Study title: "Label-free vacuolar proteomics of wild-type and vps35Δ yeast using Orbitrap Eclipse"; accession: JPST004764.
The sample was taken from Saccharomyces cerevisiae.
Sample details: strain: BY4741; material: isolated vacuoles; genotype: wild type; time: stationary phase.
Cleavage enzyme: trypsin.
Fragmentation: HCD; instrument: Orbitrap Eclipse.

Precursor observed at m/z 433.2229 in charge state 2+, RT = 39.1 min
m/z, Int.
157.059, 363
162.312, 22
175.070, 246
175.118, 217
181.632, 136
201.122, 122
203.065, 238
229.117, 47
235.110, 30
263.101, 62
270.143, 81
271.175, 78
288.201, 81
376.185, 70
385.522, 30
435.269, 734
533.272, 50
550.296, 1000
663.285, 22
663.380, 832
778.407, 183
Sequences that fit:
  SDLDFLR (99%)
Calculated monoisotopic mass: 864.4341 Da
Matched intensity: 85%
Cleavages seen: 6 of 6
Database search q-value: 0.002
Protein's organism: Saccharomyces cerevisiae
Neutral mass: 864.431 Da
Order not fixed by the main ion series: none
Peaks accounted for:
175.070: a_2
175.118: y_1
201.122: internal-DL-28
203.065: b_2
229.117: internal-DL
263.101: internal-DF
271.175: y_2-17
288.201: y_2
376.185: internal-LDF
435.269: y_3
533.272: y_4-17
550.296: y_4
663.380: y_5
778.407: y_6